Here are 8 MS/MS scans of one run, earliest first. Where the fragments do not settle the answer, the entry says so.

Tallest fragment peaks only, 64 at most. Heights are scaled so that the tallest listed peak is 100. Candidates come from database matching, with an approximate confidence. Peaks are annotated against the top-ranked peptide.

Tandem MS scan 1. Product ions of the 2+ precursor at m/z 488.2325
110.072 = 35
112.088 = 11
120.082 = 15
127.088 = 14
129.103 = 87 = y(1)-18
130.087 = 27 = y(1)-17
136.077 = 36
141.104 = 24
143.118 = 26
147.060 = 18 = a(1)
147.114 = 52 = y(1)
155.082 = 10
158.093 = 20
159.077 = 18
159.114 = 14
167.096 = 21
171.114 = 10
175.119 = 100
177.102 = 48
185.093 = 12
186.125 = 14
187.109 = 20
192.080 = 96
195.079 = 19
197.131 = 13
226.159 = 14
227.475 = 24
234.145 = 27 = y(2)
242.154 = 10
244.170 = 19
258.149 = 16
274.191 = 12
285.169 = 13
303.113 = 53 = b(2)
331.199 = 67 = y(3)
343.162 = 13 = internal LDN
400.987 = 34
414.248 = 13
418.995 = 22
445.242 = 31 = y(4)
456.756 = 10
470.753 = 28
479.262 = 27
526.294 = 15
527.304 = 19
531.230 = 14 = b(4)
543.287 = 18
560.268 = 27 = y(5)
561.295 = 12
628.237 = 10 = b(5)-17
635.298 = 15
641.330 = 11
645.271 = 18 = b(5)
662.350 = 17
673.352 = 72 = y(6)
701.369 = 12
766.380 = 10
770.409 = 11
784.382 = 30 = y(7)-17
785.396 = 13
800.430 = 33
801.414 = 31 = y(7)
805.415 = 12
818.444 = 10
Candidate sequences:
1) [Carbamyl]-MQLDNPSK (85%)
Molecular formula: C39H66N12O15S
Intensity explained: 36%
From protein: Acetyl-CoA carboxylase 1 (ACACA, Q13085)
Position in protein: 818-825
Protein's organism: Homo sapiens
Residues whose order the peaks leave open: none

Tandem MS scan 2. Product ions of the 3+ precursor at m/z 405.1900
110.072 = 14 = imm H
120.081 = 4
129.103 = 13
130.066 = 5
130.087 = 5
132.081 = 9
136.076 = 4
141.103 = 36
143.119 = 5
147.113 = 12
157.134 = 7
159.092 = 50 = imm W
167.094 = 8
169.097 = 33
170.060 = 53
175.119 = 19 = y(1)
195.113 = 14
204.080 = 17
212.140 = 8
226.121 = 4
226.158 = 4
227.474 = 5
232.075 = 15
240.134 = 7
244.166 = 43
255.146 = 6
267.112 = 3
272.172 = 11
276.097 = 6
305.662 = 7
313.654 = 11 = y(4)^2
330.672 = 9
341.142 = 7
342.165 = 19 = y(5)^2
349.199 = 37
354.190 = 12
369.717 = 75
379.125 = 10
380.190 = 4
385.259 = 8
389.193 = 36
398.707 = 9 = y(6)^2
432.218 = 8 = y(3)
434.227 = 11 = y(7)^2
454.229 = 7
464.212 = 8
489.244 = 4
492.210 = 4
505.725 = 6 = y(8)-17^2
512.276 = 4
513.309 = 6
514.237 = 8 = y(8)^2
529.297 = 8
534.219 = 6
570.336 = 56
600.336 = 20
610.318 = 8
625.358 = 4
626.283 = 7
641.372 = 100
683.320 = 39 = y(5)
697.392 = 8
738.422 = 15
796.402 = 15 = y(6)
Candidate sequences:
1) WC[Carbamidomethyl]AIGH[Carbamidomethyl]QER (40%)
2) WC[Carbamidomethyl]AIGHQE[Carbamidomethyl]R (35%)

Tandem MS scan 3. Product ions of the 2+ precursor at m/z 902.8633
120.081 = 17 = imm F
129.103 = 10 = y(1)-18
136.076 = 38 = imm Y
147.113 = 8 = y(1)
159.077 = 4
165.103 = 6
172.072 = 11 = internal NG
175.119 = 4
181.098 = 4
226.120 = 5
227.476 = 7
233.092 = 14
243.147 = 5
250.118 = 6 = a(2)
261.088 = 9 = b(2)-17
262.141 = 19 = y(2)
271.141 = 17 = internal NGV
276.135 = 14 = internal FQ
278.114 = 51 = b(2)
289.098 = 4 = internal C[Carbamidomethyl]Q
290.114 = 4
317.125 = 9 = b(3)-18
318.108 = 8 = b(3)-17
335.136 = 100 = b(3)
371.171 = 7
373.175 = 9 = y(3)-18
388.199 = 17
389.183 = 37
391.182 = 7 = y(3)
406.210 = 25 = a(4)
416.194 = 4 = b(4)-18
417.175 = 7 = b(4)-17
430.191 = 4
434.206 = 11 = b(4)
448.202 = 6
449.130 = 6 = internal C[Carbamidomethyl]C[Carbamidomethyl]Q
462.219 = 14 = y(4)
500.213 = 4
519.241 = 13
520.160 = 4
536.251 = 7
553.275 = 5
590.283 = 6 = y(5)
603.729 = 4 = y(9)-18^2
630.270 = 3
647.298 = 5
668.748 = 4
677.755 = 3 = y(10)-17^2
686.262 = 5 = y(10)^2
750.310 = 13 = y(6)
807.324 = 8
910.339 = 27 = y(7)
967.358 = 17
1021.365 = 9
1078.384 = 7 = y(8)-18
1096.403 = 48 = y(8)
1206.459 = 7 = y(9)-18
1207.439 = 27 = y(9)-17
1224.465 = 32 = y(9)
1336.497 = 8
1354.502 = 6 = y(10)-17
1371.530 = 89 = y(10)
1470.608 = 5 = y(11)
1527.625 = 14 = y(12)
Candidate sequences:
1) YNGVFQE[Carbamidomethyl]C[Carbamidomethyl]C[Carbamidomethyl]QAEDK (60%)
2) YNGVFQEC[Carbamidomethyl]C[Carbamidomethyl]QAE[Carbamidomethyl]DK (15%)

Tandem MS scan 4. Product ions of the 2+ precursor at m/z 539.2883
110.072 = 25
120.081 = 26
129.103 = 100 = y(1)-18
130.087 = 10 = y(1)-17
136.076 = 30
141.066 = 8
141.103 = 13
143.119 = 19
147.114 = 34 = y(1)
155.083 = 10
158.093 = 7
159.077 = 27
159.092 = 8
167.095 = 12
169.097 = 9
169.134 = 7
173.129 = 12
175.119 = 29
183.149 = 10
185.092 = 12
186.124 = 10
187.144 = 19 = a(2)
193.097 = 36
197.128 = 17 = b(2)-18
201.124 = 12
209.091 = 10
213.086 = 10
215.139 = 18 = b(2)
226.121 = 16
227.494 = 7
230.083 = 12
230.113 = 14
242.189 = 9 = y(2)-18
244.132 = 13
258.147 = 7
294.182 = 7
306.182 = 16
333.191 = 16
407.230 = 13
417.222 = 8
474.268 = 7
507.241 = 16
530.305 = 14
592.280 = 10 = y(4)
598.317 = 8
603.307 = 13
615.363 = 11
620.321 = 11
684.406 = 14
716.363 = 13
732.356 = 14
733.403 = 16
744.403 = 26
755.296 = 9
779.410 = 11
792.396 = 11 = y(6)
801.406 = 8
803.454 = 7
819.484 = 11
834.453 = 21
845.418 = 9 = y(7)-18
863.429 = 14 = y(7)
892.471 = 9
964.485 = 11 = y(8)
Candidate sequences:
1) ITASLC[Carbamidomethyl]D[Carbamidomethyl]LK (75%)

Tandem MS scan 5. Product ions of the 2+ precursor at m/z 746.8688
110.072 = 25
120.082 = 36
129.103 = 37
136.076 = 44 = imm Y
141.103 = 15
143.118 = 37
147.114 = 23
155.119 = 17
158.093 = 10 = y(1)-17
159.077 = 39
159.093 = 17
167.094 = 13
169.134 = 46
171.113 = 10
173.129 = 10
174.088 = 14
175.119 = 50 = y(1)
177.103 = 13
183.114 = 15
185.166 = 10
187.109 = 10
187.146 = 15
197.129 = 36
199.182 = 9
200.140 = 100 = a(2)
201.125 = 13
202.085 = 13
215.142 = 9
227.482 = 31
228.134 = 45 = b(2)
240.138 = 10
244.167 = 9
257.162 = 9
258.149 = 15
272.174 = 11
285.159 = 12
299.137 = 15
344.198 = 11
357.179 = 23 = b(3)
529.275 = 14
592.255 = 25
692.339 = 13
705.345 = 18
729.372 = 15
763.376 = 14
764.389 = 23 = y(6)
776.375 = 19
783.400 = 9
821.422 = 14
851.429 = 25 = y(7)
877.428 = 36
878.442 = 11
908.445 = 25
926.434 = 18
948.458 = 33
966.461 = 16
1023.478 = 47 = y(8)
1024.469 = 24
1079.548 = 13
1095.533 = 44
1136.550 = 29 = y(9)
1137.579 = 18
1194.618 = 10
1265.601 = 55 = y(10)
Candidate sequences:
1) NIEID[Carbamidomethyl]SPYEISR (50%)
2) NIEIDSPYE[Carbamidomethyl]ISR (20%)

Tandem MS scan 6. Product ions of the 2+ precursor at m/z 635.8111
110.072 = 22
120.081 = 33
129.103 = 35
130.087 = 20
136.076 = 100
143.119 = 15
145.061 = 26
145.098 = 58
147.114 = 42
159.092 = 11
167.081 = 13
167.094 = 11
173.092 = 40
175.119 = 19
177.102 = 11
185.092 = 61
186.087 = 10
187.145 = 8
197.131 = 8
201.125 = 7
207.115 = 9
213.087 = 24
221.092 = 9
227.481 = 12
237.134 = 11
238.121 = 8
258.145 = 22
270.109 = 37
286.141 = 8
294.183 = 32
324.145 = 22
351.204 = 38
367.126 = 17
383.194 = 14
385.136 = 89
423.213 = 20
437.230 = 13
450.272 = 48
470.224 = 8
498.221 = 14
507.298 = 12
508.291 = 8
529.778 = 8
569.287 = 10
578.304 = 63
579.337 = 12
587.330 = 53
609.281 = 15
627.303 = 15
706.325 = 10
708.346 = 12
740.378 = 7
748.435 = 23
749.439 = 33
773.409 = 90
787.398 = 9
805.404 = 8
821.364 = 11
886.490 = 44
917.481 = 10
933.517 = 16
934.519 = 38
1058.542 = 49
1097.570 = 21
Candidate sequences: none found

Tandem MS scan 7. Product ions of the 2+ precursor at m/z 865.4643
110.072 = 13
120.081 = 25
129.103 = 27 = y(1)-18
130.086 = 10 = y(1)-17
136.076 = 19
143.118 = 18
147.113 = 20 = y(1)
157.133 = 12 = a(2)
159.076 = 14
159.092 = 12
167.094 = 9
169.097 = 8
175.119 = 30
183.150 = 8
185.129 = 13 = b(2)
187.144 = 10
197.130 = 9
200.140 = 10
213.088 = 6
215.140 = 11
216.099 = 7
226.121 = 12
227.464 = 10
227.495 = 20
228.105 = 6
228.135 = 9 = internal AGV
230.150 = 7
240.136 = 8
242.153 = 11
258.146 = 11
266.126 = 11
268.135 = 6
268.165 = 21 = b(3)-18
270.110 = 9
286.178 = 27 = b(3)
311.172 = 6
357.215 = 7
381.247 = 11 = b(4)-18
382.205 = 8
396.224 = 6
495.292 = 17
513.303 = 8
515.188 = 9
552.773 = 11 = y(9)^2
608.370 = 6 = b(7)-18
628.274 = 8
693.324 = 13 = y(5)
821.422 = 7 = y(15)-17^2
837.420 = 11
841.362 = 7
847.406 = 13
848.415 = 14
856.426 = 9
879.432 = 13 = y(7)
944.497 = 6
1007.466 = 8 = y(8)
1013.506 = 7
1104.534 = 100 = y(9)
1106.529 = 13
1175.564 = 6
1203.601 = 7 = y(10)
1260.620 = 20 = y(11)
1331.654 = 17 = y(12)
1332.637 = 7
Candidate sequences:
1) AITIAGVPQSVTE[Carbamidomethyl]C[Carbamidomethyl]VK (70%)

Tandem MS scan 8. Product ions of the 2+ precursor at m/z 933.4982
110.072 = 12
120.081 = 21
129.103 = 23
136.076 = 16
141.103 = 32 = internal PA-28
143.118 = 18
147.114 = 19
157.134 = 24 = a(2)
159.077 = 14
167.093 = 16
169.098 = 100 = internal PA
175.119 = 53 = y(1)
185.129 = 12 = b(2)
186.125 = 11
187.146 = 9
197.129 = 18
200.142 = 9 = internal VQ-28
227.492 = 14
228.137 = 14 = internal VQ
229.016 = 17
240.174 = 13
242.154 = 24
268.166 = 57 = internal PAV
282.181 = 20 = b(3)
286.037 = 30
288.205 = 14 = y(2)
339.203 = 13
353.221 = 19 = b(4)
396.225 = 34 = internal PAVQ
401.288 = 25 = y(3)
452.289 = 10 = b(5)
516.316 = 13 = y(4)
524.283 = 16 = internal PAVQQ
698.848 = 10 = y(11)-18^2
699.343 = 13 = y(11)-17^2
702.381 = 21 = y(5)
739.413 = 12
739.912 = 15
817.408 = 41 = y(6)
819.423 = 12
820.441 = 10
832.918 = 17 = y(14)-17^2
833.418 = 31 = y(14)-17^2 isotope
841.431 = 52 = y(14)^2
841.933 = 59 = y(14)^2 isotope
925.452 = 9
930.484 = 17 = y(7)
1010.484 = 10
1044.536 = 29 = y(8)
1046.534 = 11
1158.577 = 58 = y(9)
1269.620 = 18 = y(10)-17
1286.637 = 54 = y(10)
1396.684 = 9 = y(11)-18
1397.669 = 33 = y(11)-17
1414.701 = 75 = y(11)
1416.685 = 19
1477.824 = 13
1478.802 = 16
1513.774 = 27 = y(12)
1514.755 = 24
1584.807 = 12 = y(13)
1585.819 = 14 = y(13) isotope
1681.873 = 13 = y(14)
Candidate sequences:
1) ALPAVQQNNLDE[Carbamidomethyl]DLIR (35%)

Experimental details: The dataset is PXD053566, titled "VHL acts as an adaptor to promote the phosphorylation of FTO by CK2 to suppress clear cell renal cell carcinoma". The sample material stems from Homo sapiens. The study asks how loss of the VHL E3 ligase drives clear cell renal cell carcinoma, and proposes that VHL binds the m6A demethylase FTO and acts as an adaptor for CK2 phosphorylation of FTO. Two proteomics runs are deposited, likely from interaction or phosphorylation analysis of cultured cells. Proteins were cut into peptides with trypsin. Tandem mass spectra were obtained on Q Exactive HF by means of HCD fragmentation.